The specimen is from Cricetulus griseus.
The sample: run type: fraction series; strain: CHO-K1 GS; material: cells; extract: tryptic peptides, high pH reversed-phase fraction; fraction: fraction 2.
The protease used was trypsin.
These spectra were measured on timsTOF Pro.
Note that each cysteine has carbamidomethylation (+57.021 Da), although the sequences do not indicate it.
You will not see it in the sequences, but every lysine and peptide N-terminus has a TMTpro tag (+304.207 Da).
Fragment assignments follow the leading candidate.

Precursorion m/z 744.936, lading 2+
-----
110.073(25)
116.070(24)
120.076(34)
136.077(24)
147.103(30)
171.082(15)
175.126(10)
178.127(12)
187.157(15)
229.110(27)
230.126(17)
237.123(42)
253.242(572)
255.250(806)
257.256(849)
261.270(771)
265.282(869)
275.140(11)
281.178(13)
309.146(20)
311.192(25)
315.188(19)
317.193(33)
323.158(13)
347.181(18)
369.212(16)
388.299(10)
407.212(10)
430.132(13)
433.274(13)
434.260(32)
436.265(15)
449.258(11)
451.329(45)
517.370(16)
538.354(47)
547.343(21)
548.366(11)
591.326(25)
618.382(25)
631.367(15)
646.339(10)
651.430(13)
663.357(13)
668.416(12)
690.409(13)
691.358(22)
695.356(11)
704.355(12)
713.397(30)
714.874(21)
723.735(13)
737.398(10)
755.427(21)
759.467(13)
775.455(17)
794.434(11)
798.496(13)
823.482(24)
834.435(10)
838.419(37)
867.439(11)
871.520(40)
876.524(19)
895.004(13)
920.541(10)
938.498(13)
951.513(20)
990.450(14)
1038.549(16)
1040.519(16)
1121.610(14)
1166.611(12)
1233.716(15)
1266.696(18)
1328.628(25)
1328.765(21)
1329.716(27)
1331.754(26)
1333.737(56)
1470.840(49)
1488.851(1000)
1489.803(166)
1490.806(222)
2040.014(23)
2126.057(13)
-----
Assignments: 434.260 (b1); 538.354 (y2); 651.430 (y3); 663.357 (a3); 691.358 (b3); 798.496 (y4); 838.419 (b4); 951.513 (b5); 1038.549 (b6); 1488.851 (prec)
Likeliest peptide: EQEFISK (strong, 90%)
Molecular formula: C55[13C]14H111N11[15N]4O20; Matched intensity: 18%; Bond coverage: 5 of 6; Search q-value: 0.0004; Neutral mass: 1487.857 Da; Order taken from the database: Q2-E3